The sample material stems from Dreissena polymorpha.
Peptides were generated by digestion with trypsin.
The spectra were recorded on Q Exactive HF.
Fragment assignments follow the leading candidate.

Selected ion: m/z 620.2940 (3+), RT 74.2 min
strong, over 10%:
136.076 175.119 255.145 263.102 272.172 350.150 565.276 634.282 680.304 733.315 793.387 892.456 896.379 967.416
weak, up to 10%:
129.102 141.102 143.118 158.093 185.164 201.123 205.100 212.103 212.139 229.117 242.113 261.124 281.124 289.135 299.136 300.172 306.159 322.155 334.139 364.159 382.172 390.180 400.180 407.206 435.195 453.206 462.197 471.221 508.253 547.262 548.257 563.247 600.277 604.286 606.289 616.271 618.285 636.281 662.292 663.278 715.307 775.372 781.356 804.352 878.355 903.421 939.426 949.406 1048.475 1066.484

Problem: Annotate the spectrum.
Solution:
- y1 +R, 175.119
- y2 +M, 306.159
- y3 +T, 407.206
- y4 +T, 508.253
- y5 +G, 565.276
- y6 +D, 680.304
- y7 +I, 793.387
- y8 +V, 892.456
- b2 +YP, 261.124
- b5 +GGS, 462.197
- b6 +T, 563.247
- b7 +A, 634.282
- b8 +F, 781.356
- b9 +D, 896.379
- b10 +A, 967.416
- b11 +V, 1066.484
- y1-NH3, 158.093
- y2-NH3, 289.135
- y3-NH3, 390.180
- y5-H2O, 547.262
- y6-H2O, 662.292
- y6-NH3, 663.278
- y7-H2O, 775.372
- y11-H2O++, 604.286
- b7-H2O, 616.271
- b10-H2O, 949.406
- b11-H2O, 1048.475
- a7, 606.289
- a10, 939.426
- internal-ID-CO, 201.123
- internal-PGG, 212.103
- internal-ID, 229.117
- internal-FD, 263.102
- internal-PGGS, 299.136
- internal-AFD, 334.139
- internal-PGGST, 400.180
- internal-PGGSTA, 471.221
- Imm-Y, 136.076

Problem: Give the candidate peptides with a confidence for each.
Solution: YPGGSTAFDAVIDGTTMR
ID confidence: 98%

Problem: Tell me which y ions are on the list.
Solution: y1, y2, y3, y4, y5, y6, y7 and y8.